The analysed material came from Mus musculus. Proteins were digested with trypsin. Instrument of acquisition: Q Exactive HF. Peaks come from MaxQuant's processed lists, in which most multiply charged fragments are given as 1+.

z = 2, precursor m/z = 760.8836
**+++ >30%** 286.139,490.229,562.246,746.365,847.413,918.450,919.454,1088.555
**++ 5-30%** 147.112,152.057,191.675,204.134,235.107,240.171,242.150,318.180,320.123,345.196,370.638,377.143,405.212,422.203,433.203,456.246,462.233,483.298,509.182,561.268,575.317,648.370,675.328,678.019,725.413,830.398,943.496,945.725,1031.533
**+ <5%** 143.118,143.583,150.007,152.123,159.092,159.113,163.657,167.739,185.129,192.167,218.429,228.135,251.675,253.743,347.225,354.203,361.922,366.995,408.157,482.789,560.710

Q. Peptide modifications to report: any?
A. No.

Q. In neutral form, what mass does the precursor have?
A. Subtract 1.00728 from the m/z and multiply the result by 2: 1519.753 Da.

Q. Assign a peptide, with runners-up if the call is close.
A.
1) IGDFGLATALENDGK, probability 99%

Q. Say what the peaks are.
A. 143.12 a2 | 147.11 y1 | 185.13 internal-LA | 204.13 y2 | 242.15 internal-GLA | 286.14 b3 | 318.18 internal-FGL | 320.12 internal-GDF | 377.14 internal-GDFG | 405.21 a4 | 433.20 b4 | 462.23 a5 | 490.23 b5 | 562.25 y5 | 675.33 y6 | 746.37 y7 | 847.41 y8 | 918.45 y9 | 919.45 y9+i | 1031.53 y10 | 1088.56 b11